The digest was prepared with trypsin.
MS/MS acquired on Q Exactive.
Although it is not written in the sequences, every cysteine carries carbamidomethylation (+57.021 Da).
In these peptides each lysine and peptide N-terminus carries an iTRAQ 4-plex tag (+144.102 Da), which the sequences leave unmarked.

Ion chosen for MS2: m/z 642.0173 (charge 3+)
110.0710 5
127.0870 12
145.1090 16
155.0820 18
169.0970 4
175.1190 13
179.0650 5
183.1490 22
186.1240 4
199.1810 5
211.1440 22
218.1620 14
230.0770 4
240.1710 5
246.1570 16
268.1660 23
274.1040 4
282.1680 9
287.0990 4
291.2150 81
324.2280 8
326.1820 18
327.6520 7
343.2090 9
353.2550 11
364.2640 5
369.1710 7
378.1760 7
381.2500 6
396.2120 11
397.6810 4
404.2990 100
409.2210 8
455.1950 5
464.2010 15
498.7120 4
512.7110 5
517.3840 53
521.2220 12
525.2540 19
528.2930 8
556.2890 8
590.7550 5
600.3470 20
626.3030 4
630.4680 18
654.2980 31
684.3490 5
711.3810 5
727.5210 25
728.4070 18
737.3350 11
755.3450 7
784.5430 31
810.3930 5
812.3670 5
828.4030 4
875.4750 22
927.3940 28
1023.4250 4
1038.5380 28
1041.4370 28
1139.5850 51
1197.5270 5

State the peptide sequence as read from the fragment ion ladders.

Precursor (3+) at m/z 642.0173: neutral mass 1923.030 Da.

y series | from C-terminus | start H2O + H+ (19.018):
y1 291.2150: +272.1972 = K(+144.10)
y2 404.2990: +113.0840 = L/I
y3 517.3840: +113.0850 = L/I
y4 630.4680: +113.0840 = L/I
y5 727.5210: +97.0530 = P
y6 784.5430: +57.0220 = G
Between the last y ion and the whole peptide (MH+): 1139.49 = a gap that this step does not resolve

b series, read from the N-terminus, beginning at a proton (1.007):
b1 282.1680: +281.1607 = H with the terminal +144.10
b2 396.2120: +114.0440 = N
b3 525.2540: +129.0420 = E
b4 654.2980: +129.0440 = E
b5 755.3450: +101.0470 = T
b6 812.3670: +57.0220 = G
b7 927.3940: +115.0270 = D
b8 1041.4370: +114.0430 = N
b(n) 1197.5270: +156.0900 = a gap that may be R, or G + V (this step gives no order)

Joining the ladders at b 1041.4370 and y 784.5430: 99.06 = V

This spectrum was matched to HNEETGDNVGPLIIK, which has a computed mass of 1923.031 Da. Caveat: nothing in these steps tells L from I.

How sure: near certain
Explained peaks: immonium H = 110.0710; internal-GP-CO = 127.0870; cleaved tag = 145.1090; internal-GP = 155.0820; internal-PL-CO = 183.1490; internal-PL = 211.1440; internal-DN = 230.0770; internal-GPL = 268.1660; internal-TGD = 274.1040; b1 = 282.1680; internal-GDN = 287.0990; y1 = 291.2150; internal-PLI = 324.2280; b4 2+ = 327.6520; y5 2+ = 364.2640; b5-H2O 2+ = 369.1710; b5 2+ = 378.1760; internal-GPLI = 381.2500; b2 = 396.2120; b6-H2O 2+ = 397.6810; y2 = 404.2990; b7-H2O 2+ = 455.1950; b7 2+ = 464.2010; b8-NH3 2+ = 512.7110; y3 = 517.3840; b8 2+ = 521.2220; b3 = 525.2540; b10-NH3 2+ = 590.7550; a4 = 626.3030; y4 = 630.4680; b4 = 654.2980; y5 = 727.5210; b5-H2O = 737.3350; b5 = 755.3450; y6 = 784.5430; b6 = 812.3670; b7 = 927.3940; b8-H2O = 1023.4250; b8 = 1041.4370; b10 = 1197.5270